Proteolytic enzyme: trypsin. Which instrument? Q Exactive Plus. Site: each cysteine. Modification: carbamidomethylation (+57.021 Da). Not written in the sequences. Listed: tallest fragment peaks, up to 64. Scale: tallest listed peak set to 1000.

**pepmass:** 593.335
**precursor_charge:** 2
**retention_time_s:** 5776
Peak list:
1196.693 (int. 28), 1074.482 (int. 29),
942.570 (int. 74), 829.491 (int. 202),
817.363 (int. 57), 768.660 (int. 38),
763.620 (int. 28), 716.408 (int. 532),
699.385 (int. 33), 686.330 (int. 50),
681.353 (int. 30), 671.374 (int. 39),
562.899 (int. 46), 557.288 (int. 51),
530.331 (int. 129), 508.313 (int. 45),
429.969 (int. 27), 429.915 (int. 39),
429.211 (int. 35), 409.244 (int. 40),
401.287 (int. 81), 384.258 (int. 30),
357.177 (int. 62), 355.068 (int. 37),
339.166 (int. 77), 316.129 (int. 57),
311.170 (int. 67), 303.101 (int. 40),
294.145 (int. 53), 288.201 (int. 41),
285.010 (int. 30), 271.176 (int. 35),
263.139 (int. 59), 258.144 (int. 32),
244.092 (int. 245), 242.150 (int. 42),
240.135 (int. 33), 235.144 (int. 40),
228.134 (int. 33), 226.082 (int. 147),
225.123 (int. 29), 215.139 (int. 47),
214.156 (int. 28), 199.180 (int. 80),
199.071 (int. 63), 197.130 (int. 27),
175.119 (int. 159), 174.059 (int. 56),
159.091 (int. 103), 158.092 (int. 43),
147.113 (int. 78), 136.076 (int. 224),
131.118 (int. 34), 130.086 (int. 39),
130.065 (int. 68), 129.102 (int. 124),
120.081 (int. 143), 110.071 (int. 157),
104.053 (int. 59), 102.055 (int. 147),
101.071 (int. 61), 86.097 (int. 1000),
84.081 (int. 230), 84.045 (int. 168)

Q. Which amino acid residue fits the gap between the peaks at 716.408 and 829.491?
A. A gap of 113.083 fits leucine or isoleucine (L/I), residue mass 113.084.

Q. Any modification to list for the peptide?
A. No modification to report.

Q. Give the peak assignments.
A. 84.045: E-H2O immonium, 86.097: L/I immonium, 102.055: a1, 158.092: y1-NH3, 159.091: W immonium, 175.119: y1, 226.082: b2-H2O, 228.134: int. NL, 244.092: b2, 271.176: y2-NH3, 288.201: y2, 316.129: int. WE, 339.166: b3-H2O, 357.177: b3, 384.258: y3-NH3, 401.287: y3, 429.211: int. IWE, 530.331: y4, 699.385: y5-NH3, 716.408: y5, 829.491: y6, 942.570: y7

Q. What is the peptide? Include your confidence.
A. ENLIWELLR
Reliability: 99%

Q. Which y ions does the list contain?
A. y1, y2, y3, y4, y5, y6 and y7.

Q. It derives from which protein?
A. Lactotransferrin (LTF, A0AC11D3W3), residues 306 to 314 (shared; other genes: 3).

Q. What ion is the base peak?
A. m/z 86.097 corresponds to L/I immonium, i.e. the immonium ion of leucine or isoleucine.

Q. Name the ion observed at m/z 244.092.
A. At m/z 244.092: b2, corresponding to the first 2 residues (EN), charge 1+.